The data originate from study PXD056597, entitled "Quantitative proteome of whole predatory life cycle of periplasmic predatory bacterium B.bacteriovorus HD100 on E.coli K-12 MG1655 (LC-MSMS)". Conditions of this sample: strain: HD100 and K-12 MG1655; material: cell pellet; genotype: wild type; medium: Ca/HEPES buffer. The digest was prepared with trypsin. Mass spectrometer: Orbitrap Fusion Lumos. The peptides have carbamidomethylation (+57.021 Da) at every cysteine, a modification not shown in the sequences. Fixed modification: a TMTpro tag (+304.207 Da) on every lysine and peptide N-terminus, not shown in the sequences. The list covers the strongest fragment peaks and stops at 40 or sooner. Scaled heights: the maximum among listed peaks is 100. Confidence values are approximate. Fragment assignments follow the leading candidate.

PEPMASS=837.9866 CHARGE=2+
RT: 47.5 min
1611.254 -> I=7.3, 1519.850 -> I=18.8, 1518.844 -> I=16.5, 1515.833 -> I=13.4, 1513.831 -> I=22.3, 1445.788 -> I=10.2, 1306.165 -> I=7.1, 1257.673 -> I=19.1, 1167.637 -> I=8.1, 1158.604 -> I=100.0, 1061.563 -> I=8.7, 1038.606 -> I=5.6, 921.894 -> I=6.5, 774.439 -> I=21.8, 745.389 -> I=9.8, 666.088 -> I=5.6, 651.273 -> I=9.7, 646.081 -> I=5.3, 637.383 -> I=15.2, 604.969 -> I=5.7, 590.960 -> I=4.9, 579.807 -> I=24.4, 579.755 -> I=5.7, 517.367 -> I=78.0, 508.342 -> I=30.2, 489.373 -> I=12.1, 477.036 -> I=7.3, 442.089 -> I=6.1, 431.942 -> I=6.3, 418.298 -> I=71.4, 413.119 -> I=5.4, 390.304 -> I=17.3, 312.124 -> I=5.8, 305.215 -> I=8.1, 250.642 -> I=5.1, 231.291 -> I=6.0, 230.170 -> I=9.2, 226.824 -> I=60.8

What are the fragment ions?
[(508.342, "y2"), (637.383, "y3"), (774.439, "y4"), (1061.563, "y7"), (1158.604, "y8"), (579.807, "y8++"), (1257.673, "y9"), (418.298, "b1"), (517.367, "b2"), (1038.606, "b7"), (1167.637, "b8"), (390.304, "a1"), (489.373, "a2"), (651.273, "internal PGTEHE"), (305.215, "whole tag")]

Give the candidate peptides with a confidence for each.
- LVPGTEHEGK (confidence 0.99)

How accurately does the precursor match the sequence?
The error is -0.7 ppm, given a calculated m/z of 837.9872.

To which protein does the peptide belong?
Superoxide dismutase (B9G79_07175, A0A1Z3N7C8), residues 42 to 51.